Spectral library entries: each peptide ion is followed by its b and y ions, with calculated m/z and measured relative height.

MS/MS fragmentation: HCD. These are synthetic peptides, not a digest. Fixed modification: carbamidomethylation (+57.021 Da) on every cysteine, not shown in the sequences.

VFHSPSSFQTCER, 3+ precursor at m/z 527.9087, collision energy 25
175.119 [3] "y1"
247.144 [2] "b2"
283.124 [9] "y4^2"
304.162 [8] "y2"
347.153 [8] "y5^2"
384.203 [4] "b3"
445.214 [12] "b8^2"
464.192 [25] "y3"
471.235 [14] "b4"
509.243 [16] "b9^2"
556.245 [3] "y9^2"
565.240 [100] "y4"
655.320 [9] "b6"
693.298 [68] "y5"
742.352 [35] "b7"
889.420 [19] "b8"
1017.479 [3] "b9"

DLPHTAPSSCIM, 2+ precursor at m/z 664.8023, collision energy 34
150.058 [52] "y1"
229.118 [22] "b2"
263.142 [46] "y2"
318.161 [6] "b6^2"
326.171 [3] "b3"
366.687 [15] "b7^2"
410.203 [21] "b8^2"
423.173 [4] "y3"
453.719 [4] "b9^2"
463.230 [20] "b4"
533.735 [2] "b10^2"
564.278 [36] "b5"
635.315 [100] "b6"
694.290 [10] "y6"
732.367 [5] "b7"
765.327 [1] "y7"
819.400 [19] "b8"
866.375 [1] "y8"
906.432 [17] "b9"
1003.434 [1] "y9"
1066.462 [43] "b10"
1100.486 [3] "y10"
1179.546 [4] "b11"

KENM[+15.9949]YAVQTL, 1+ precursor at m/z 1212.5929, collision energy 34
132.102 [4] "y1"
258.145 [20] "b2"
361.208 [13] "y3"
372.188 [27] "b3"
460.277 [4] "y4"
519.223 [24] "b4"
682.286 [38] "b5"
694.377 [4] "y6"
753.324 [89] "b6"
852.392 [100] "b7"
955.455 [3] "y8"
980.451 [37] "b8"
1081.498 [16] "b9"

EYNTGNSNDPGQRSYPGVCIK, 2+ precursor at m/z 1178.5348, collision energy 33
147.113 [3] "y1"
260.197 [9] "y2"
293.113 [7] "b2"
407.156 [7] "b3"
420.228 [37] "y3"
508.204 [6] "b4"
519.296 [4] "y4"
576.317 [2] "y5"
673.370 [64] "y6"
679.268 [3] "b6"
681.353 [41] "y12^2"
836.433 [4] "y7"
896.426 [2] "y16^2"
923.466 [4] "y8"
924.937 [3] "y17^2"
975.460 [13] "y18^2"
995.370 [22] "b9"
1032.482 [6] "y19^2"
1079.567 [3] "y9"
1361.699 [100] "y12"
1433.604 [3] "b13"
1683.699 [7] "b15"

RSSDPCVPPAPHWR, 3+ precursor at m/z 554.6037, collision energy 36
175.119 [26] "y1"
298.159 [9] "y4^2"
361.198 [3] "y2"
382.204 [15] "y6^2"
430.730 [40] "y7^2"
446.199 [100] "b4"
543.252 [5] "b5"
560.279 [10] "y9^2"
595.310 [33] "y4"
666.347 [10] "y5"
703.283 [45] "b6"
763.400 [60] "y6"
802.351 [18] "b7"
860.453 [83] "y7"

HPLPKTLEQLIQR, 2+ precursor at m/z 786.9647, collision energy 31
175.119 [4] "y1"
235.119 [38] "b2"
303.178 [1] "y2"
348.203 [15] "b3"
416.262 [1] "y3"
529.346 [1] "y4"
564.840 [2] "y9^2"
613.367 [30] "y10^2"
657.404 [5] "y5"
669.909 [13] "y11^2"
674.398 [1] "b6"
718.435 [30] "y12^2"
786.447 [17] "y6"
787.482 [100] "b7"
899.531 [3] "y7"
916.525 [1] "b8"
1000.579 [9] "y8"
1128.674 [2] "y9"
1225.726 [55] "y10"
1338.810 [19] "y11"
1435.863 [6] "y12"

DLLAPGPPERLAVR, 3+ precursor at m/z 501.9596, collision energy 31
175.119 [5] "y1"
229.118 [24] "b2"
342.202 [14] "b3"
345.224 [1] "y3"
413.239 [2] "b4"
458.309 [1] "y4"
469.283 [3] "y8^2"
497.793 [7] "y9^2"
546.320 [100] "y10^2"
581.838 [42] "y11^2"
614.410 [1] "y5"
638.380 [41] "y12^2"
1091.632 [1] "y10"

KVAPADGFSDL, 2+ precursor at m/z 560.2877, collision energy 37
132.102 [100] "y1"
228.171 [9] "b2"
234.152 [1] "b5^2"
247.129 [73] "y2"
291.666 [6] "b6^2"
299.208 [66] "b3"
320.177 [2] "b7^2"
334.161 [12] "y3"
396.261 [4] "b4"
437.227 [1] "b9^2"
467.298 [17] "b5"
582.325 [26] "b6"
639.346 [57] "b7"
653.278 [2] "y6"
724.315 [1] "y7"
786.414 [20] "b8"
821.368 [13] "y8"
873.446 [9] "b9"
892.405 [1] "y9"
988.473 [28] "b10"

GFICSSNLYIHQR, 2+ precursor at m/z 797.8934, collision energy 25
175.119 [17] "y1"
205.097 [19] "b2"
303.178 [46] "y2"
318.181 [28] "b3"
440.236 [100] "y3"
478.212 [7] "b4"
553.320 [55] "y4"
565.244 [7] "b5"
639.306 [96] "y10^2"
695.848 [96] "y11^2"
716.384 [62] "y5"
829.468 [22] "y6"
879.403 [14] "b8"
943.511 [30] "y7"
1030.543 [31] "y8"
1042.466 [17] "b9"
1117.575 [80] "y9"
1155.550 [21] "b10"
1277.606 [64] "y10"
1292.609 [21] "b11"
1420.668 [12] "b12"

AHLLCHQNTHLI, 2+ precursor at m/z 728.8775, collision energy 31
209.103 [100] "b2"
245.186 [5] "y2"
322.187 [68] "b3"
382.245 [10] "y3"
435.271 [10] "b4"
483.293 [2] "y4"
487.735 [5] "b8^2"
511.745 [2] "y8^2"
538.259 [10] "b9^2"
568.287 [2] "y9^2"
595.302 [9] "b5"
597.336 [5] "y5"
606.788 [47] "b10^2"
624.830 [8] "y10^2"
663.330 [21] "b11^2"
693.359 [9] "y11^2"
725.394 [6] "y6"
732.361 [7] "b6"
860.420 [7] "b7"
862.453 [12] "y7"
974.463 [10] "b8"
1022.484 [23] "y8"
1075.510 [16] "b9"
1135.568 [22] "y9"
1212.569 [4] "b10"
1248.652 [20] "y10"

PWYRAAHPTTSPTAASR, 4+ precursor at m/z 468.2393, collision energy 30
175.119 [19] "y1"
262.151 [22] "y2"
284.139 [6] "b2"
301.666 [17] "y6^2"
333.188 [67] "y3"
360.851 [8] "b9^3"
404.225 [100] "y4"
441.722 [45] "b7^2"
490.248 [7] "b8^2"
505.273 [48] "y5"
540.772 [18] "b9^2"
591.296 [13] "b10^2"
602.326 [24] "y6"
634.812 [54] "b11^2"
689.358 [6] "y7"
745.378 [13] "b6"
790.405 [6] "y8"
882.437 [46] "b7"

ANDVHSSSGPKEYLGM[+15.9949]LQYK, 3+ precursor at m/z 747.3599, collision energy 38
147.113 [53] "y1"
186.087 [40] "b2"
301.114 [100] "b3"
310.176 [54] "y2"
400.183 [6] "b4"
438.235 [19] "y3"
537.242 [31] "b5"
551.319 [13] "y4"
605.278 [7] "b12^2"
624.274 [7] "b6"
686.810 [5] "b13^2"
698.354 [5] "y5"
711.306 [5] "b7"
755.376 [22] "y6"
771.863 [6] "b15^2"
855.359 [22] "b9"
868.460 [19] "y7"
1031.523 [6] "y8"

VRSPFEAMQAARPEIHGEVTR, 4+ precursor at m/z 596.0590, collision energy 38
175.119 [48] "y1"
256.177 [10] "b2"
276.167 [4] "y2"
343.209 [23] "b3"
349.683 [41] "y6^2"
358.690 [5] "b6^2"
375.235 [18] "y3"
394.208 [8] "b7^2"
504.278 [10] "y4"
519.272 [11] "y9^2"
561.299 [100] "y5"
587.330 [39] "b5"
632.841 [14] "y11^2"
668.360 [56] "y12^2"
672.846 [9] "b12^2"
698.358 [22] "y6"
716.373 [81] "b6"
721.372 [9] "b13^2"
732.389 [69] "y13^2"
761.387 [6] "y20^3"
785.893 [94] "b14^2"
787.410 [57] "b7"
797.910 [26] "y14^2"
811.442 [9] "y7"
833.428 [29] "y15^2"
842.435 [18] "b15^2"
897.949 [8] "y16^2"
918.450 [23] "b8"
971.484 [7] "y17^2"
1037.537 [26] "y9"